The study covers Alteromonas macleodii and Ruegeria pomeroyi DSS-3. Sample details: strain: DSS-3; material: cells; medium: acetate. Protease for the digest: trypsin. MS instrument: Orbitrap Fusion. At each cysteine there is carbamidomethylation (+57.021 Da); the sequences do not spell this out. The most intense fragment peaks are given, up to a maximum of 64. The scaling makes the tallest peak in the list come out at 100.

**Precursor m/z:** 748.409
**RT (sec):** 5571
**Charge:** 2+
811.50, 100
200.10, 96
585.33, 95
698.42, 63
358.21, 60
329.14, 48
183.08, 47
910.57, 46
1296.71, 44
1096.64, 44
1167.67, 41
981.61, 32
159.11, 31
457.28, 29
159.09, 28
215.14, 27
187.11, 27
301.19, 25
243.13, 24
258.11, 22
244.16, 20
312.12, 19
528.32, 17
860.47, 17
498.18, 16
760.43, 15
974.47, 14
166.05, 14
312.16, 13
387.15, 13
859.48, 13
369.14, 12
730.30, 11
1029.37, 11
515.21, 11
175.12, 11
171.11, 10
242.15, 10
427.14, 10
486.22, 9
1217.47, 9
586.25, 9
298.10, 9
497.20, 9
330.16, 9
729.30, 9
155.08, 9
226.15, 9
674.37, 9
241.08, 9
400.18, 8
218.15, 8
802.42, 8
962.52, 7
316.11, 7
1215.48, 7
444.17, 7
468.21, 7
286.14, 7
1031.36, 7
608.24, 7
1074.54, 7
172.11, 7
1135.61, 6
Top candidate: AQEADAVLLGAVGGPK
Certainty: 99%
Formula: C65H110N18O22; Calculated mass: 1494.8042 Da; Backbone bonds with an ion: 13 of 15; Source protein: 3-isopropylmalate dehydrogenase (leuB, Q5LWZ5); Neutral mass: 1494.803 Da; Stretches of unproven order: A1-Q2, P15-K16
Peak labels: y2 +PK (244.16) | y3 +G (301.19) | y4 +G (358.21) | y5 +V (457.28) | y6 +A (528.32) | y7 +G (585.33) | y8 +L (698.42) | y9 +L (811.50) | y10 +V (910.57) | y11 +A (981.61) | y12 +D (1096.64) | y13 +A (1167.67) | y14 +E (1296.71) | b2 +AQ (200.10) | b3 +E (329.14) | b4 +A (400.18) | b5 +D (515.21) | b6 +A (586.25) | y2-H2O (226.15) | b2-NH3 (183.08) | b3-NH3 (312.12) | b5-H2O (497.20) | b5-NH3 (498.18) | a2 (172.11) | int. GP (155.08) | int. AV (171.11) | int. LGA (242.15) | int. QE (258.11) | int. DAV (286.14) | int. EAD-H2O (298.10) | int. EAD (316.11) | int. EADA (387.15) | int. QEAD (444.17)